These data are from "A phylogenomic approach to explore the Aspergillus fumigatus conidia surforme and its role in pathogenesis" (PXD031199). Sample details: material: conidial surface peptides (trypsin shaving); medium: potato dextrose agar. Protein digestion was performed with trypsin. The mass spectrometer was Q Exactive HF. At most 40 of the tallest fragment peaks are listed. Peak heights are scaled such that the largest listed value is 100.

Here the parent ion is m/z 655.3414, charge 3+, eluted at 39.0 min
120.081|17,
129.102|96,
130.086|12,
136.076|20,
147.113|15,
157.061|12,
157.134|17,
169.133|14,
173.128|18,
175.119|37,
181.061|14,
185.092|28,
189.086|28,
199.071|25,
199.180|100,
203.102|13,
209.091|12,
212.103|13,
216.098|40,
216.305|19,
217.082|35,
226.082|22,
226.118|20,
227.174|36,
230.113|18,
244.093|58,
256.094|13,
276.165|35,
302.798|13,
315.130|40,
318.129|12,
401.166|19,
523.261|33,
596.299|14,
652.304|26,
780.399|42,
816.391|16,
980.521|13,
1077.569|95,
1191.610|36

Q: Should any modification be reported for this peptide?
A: No modifications to list.

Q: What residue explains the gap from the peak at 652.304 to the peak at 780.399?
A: Subtraction gives 128.095, which matches the residue mass of lysine (K) (128.095).

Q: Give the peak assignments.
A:
- 175.119: y(1)
- 523.261: y(4)
- 652.304: y(5)
- 780.399: y(6)
- 980.521: y(8)
- 1077.569: y(9)
- 1191.610: y(10)
- 227.174: b(2)
- 199.180: a(2)
- 315.130: int. EGQ
- 318.129: int. SET
- 136.076: immonium Y

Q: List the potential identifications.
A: ILSETTQNPSIKEGQYR
Match probability: 99%
Close rivals: n/a

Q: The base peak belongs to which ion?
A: The m/z 199.180 peak is a(2), meaning the first 2 residues (IL), charge 1+, minus CO.